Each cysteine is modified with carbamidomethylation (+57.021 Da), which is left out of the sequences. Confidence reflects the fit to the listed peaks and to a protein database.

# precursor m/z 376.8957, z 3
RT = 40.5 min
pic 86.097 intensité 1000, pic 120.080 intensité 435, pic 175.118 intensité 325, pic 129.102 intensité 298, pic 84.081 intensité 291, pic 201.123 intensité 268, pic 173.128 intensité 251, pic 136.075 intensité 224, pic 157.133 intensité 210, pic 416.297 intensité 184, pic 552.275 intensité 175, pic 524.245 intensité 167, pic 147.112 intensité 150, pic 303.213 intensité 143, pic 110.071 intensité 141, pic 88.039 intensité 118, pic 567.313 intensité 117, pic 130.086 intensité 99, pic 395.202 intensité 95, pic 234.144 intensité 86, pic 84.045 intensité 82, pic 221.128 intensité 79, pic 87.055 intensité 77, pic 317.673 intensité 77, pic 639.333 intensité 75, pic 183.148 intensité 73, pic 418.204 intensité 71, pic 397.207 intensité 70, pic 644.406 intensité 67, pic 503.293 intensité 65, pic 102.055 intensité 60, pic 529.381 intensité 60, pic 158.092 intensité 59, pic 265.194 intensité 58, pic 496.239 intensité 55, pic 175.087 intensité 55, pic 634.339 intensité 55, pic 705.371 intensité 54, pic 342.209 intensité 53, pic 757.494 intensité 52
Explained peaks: 175.12 [y1 +R], 303.21 [y2 +K], 416.30 [y3 +L], 529.38 [y4 +I], 265.19 [y4^2], 644.41 [y5 +D], 757.49 [y6 +L], 158.09 [y1-NH3], 87.06 [a1], 84.05 [immonium E-H2O], 84.08 [immonium K-NH3], 86.10 [immonium L/I], 88.04 [immonium D], 102.06 [immonium E]
Interpretation: NKELDILKR, high, 99%
PTMs: none; Mass error: -0.9 ppm; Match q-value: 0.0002; Measured neutral mass: 1127.665 Da

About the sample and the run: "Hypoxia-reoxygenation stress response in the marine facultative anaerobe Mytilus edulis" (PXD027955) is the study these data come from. Organism(s): Mytilus edulis. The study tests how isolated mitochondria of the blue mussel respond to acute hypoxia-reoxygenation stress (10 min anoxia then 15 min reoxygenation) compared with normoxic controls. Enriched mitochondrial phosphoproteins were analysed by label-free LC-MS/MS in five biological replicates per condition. The peptides result from digestion with trypsin. Instrument: Q Exactive.